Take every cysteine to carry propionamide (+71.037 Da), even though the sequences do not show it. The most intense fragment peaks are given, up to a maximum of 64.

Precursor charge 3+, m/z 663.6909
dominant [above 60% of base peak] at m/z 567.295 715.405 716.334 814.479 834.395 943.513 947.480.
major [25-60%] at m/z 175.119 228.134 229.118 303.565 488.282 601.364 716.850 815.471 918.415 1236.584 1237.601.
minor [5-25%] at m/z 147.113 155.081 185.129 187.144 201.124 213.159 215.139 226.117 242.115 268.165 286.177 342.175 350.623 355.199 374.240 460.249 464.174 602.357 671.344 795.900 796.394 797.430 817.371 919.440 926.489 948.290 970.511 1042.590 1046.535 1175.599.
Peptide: IKENDAYLVEVNLNNIK
Certainty: confident, 99%
Modifications: none
Elemental formula: C88H145N23O29
Theoretical neutral mass: 1988.0579 Da
Mass error: -3.5 ppm
Backbone bonds with an ion: 10 of 16
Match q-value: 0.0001
Species: Bos taurus
Stretches of unproven order: I1-A6, N15-I16
Matched peaks: y1 at 147.113 | int(VE-CO) at 201.124 | int(LV) at 213.159 | int(NL) at 228.134 | int(VE) at 229.118 | int(NLN) at 342.175 | y3 at 374.240 | int(NDAY) at 464.174 | y4 at 488.282 | y5 at 601.364 | b6 at 671.344 | y6 at 715.405 | y7 at 814.479 | b7-NH3 at 817.371 | b7 at 834.395 | y8-NH3 at 926.489 | y8 at 943.513 | b8 at 947.480 | y9 at 1042.590 | b9 at 1046.535 | b10 at 1175.599

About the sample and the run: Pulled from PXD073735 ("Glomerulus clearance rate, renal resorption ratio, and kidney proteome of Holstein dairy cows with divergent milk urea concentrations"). organism=Bos taurus. Sample conditions: strain: German Holstein; material: kidney cortex and medulla; medium: total mixed ration, 15% crude protein. The enzyme used for digestion was trypsin. Data acquired on Q Exactive HF.